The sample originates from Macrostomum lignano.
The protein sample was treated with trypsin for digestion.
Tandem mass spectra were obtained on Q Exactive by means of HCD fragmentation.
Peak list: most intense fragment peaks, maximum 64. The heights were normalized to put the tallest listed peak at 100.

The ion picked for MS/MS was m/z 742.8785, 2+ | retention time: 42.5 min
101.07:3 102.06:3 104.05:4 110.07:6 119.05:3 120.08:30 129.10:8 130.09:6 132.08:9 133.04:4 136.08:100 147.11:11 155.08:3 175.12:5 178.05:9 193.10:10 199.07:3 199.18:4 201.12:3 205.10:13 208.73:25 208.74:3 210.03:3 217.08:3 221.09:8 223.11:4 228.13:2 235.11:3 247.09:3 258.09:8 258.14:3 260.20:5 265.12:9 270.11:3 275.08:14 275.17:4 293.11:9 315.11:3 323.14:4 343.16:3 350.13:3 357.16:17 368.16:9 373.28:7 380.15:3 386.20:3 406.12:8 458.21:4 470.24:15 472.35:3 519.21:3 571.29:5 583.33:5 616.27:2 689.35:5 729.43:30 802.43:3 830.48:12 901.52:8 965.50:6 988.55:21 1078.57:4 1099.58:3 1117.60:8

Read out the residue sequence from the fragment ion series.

For the precursor at m/z 742.8785 in charge state 2+, the neutral mass is 1483.742 Da.

For the y series, read from the C-terminus and start from water plus a proton (19.018):
y1 147.11: +128.09 = K
y2 260.20: +113.09 = L/I
y3 373.28: +113.08 = L/I
y4 472.35: +99.07 = V
y6 729.43: +257.08 = a mass that would fit C(+57.02) + P
y7 830.48: +101.05 = T
y8 901.52: +71.04 = A
y9 988.55: +87.03 = S
y10 1117.60: +129.05 = E
Last y ion to MH+: 367.15 = a gap, not read here

The b ladder begins at 1.007 (a proton) and is read from the N-terminus:
b2 205.10: +204.09 = a mass that would fit F + G
b3 368.16: +163.06 = Y

Sequence with mass gaps: <204.09>YESAT<257.08>VLLK. I and L are not distinguished.

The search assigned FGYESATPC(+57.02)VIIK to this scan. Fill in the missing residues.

FG accounts for the 204.09 gap (calc. 204.090).
PC(+57.02) accounts for the 257.08 gap (calc. 257.083).
Total: 1483.738 Da calculated, 1483.742 Da from the precursor.

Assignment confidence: firm, 99%
What each peak is: 102.06 imm E | 120.08 imm F | 129.10 y1-H2O | 130.09 y1-NH3 | 133.04 imm C(cam) | 136.08 imm Y | 147.11 y1 | 193.10 internal-GY-CO | 199.07 internal-ES-H2O | 205.10 b2 | 217.08 internal-ES | 221.09 internal-GY | 258.09 internal-PC(+57.02) | 260.20 y2 | 265.12 internal-YE-CO | 293.11 internal-YE | 350.13 internal-GYE | 357.16 internal-PC(+57.02)V | 368.16 b3 | 373.28 y3 | 380.15 internal-YES | 458.21 internal-TPC(+57.02)V | 470.24 internal-PC(+57.02)VI | 472.35 y4 | 583.33 internal-PC(+57.02)VII | 729.43 y6 | 830.48 y7 | 901.52 y8 | 988.55 y9 | 1099.58 y10-H2O | 1117.60 y10